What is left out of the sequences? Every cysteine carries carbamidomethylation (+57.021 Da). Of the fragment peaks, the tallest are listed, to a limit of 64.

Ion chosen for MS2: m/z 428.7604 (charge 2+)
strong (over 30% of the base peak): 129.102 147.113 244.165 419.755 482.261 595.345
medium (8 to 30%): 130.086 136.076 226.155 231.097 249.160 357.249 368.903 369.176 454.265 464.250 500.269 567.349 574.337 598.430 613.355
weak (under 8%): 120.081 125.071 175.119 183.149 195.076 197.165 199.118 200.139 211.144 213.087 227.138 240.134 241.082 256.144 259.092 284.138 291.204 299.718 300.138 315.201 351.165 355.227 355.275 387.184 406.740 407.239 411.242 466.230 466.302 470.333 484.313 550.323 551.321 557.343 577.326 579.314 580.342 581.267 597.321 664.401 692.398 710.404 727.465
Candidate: EEKILPK
Confidence: very high, 99%
Mods: none
Molecular formula: C39H69N9O12
Calculated monoisotopic mass: 855.5066 Da
Mass error: -0.4 ppm
Intensity explained: 71%
Cleavages seen: 6 of 6
Neutral mass: 855.506 Da
What each peak is: [(129.102, "y1-H2O"), (130.086, "y1-NH3"), (147.113, "y1"), (183.149, "internal LP-CO"), (211.144, "internal LP"), (226.155, "y2-H2O"), (227.138, "y2-NH3"), (231.097, "a2"), (241.082, "b2-H2O"), (244.165, "y2"), (259.092, "b2"), (291.204, "y5-NH3^2+"), (299.718, "y5^2+"), (357.249, "y3"), (369.176, "b3-H2O"), (387.184, "b3"), (419.755, "precursor-H2O^2+"), (470.333, "y4"), (482.261, "b4-H2O"), (484.313, "internal EKIL"), (500.269, "b4"), (595.345, "b5-H2O"), (598.430, "y5"), (613.355, "b5"), (692.398, "b6-H2O"), (710.404, "b6"), (727.465, "y6")]

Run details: Sample conditions: run type: standard. Ion dissociation was performed by HCD. These are synthetic peptides, not a digest.